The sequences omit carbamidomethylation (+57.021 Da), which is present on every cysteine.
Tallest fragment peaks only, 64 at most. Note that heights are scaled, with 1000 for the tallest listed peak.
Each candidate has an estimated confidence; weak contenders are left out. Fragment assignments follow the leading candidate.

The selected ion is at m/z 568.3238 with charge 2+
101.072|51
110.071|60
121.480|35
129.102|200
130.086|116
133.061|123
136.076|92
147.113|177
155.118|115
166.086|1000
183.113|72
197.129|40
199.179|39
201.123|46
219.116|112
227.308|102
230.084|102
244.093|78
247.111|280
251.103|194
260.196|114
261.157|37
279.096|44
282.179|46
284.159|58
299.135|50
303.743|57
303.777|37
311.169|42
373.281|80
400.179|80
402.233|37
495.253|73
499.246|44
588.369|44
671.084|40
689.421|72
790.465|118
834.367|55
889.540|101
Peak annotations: y1-H2O (129.102); y1-NH3 (130.086); y1 (147.113); b2-CH4SO (183.113); a2 (219.116); b2 (247.111); y2 (260.196); b3-CH4SO (282.179); y3 (373.281); y6 (588.369); y7 (689.421); y8 (790.465); y9 (889.540)
Leading candidate: VM[+15.9949]VTTGGTILK
Confidence in the match: 0.99
Calculated mass: 1134.6318 Da; Intensity explained: 36%; Protein match: ATP-dependent RNA helicase me31b (me31B, P23128); Location: 157-167; Observed mass: 1134.633 Da; Order not shown by the fragments: V1-M2, G6-T8

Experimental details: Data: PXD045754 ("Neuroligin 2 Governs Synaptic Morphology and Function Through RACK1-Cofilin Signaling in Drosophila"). Taxonomy: Drosophila melanogaster. The protein sample was treated with trypsin for digestion. The instrument was Q Exactive, and the fragmentation method was HCD.